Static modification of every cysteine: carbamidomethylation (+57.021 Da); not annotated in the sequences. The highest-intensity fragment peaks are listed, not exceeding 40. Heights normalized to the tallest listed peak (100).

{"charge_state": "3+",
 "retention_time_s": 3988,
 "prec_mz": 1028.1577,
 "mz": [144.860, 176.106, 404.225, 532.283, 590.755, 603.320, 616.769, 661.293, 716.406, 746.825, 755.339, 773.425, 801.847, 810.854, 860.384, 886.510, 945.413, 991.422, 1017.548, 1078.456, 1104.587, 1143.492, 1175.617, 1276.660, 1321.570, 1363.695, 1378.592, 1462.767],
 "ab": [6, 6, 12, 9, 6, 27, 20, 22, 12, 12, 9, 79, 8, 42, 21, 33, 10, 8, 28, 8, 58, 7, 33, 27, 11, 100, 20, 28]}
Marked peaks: y4+ (404.225) | y5+ (532.283) | y6+ (603.320) | y7+ (716.406) | y8+ (773.425) | y9+ (886.510) | y10+ (1017.548) | y11+ (1104.587) | y12+ (1175.617) | y13+ (1276.660) | y14+ (1363.695) | y15+ (1462.767) | b10+ (991.422) | b11+ (1078.456) | b14+ (1321.570) | b14++ (661.293) | b15+ (1378.592) | b16++ (746.825) | b17++ (810.854) | b18++ (860.384) | b13-H2O++ (616.769) | b17-H2O++ (801.847) | b20-H2O++ (945.413)
Candidates, best first:
* DVDGHGTHTASTAAGNQVSTASMLGLAQGTAR (very strong)
Molecular formula: C124H204N42O48S
Monoisotopic mass: 3081.4534 Da
Error: -0.7 ppm
Intensity explained: 95%
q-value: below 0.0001
Source protein: Cucumisin (KK1_046791, A0A151QQD5)
Position in protein: 186-217
Measured neutral mass: 3081.451 Da
Residues the ladder does not order: D1-A10, T12-A14, G29-R32

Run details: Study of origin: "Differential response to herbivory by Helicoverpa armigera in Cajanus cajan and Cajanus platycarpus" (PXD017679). The sample analysed here came from Cajanus cajan. Experimental condition: material: leaf. Protein digestion was performed with trypsin. Measured on Q Exactive HF.